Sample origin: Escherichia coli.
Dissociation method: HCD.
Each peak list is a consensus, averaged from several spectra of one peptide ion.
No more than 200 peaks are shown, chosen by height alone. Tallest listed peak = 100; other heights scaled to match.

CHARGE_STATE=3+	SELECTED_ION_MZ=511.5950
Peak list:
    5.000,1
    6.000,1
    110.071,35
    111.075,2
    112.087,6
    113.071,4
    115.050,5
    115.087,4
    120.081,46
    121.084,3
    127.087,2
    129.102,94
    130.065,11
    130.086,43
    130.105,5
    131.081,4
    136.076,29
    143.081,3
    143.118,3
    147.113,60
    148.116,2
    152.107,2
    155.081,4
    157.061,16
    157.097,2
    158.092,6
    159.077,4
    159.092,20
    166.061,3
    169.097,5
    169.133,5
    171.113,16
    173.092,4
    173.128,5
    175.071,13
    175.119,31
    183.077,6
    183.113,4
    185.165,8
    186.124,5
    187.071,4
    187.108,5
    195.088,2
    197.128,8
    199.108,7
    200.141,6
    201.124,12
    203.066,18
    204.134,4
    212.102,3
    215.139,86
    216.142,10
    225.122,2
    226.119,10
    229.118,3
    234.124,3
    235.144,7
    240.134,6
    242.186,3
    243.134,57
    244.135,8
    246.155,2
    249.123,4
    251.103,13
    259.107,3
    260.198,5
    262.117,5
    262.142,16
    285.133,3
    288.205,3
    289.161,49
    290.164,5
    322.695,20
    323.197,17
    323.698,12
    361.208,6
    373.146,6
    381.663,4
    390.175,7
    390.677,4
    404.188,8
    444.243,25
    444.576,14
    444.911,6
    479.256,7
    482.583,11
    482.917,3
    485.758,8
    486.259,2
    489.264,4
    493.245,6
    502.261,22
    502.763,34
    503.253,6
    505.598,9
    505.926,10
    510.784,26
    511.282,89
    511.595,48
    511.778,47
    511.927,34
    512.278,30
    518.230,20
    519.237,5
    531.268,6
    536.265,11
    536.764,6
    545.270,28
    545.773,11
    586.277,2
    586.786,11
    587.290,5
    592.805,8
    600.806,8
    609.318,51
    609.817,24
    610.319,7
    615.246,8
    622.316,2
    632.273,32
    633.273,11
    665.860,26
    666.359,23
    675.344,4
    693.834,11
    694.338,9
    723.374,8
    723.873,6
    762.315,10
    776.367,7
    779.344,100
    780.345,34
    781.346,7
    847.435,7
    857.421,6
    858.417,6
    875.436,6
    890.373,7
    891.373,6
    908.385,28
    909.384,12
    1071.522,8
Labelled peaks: y1+ = 147.11, y2+ = 262.14, y3+ = 361.21, y4+ = 489.26, y5+ = 675.34, y8++ = 545.27, y9++ = 609.32, y10++ = 665.86, y11++ = 723.37, y11+++ = 482.58, b2+ = 203.07, b4+ = 444.24, b9++ = 586.79, b11++ = 693.83, y1-H2O+ = 129.10, y1-NH3+ = 130.09, y8-H2O+ = 1071.52, y8-H2O++ = 536.27, y9-NH3++ = 600.81, a2+ = 175.07, parent-H2O+++ = 505.60, parent-NH3+++ = 505.93, parent+++ = 511.60, int(DIKE) = 486.26, Imm-R-NH3 = 112.09, Imm-W = 159.09, y1-H2O+ isotope = 130.11, y1+ isotope = 148.12, y11+++ isotope = 482.92, parent+++ isotope = 511.93, y8-H2O++ isotope = 536.76, y8++ isotope = 545.77, b9++ isotope = 587.29, y9++ isotope = 609.82, y9++ 2nd isotope = 610.32, y10++ isotope = 666.36, b11++ isotope = 694.34, y11++ isotope = 723.87
Matches:
- SDIKEREWQVDK (high, 99%)
Elemental formula: C66H105N19O23 | Protein: SsrA-binding protein (smpB, P0A832) | Taxon: Escherichia coli | Residues whose order the peaks leave open: E5-E7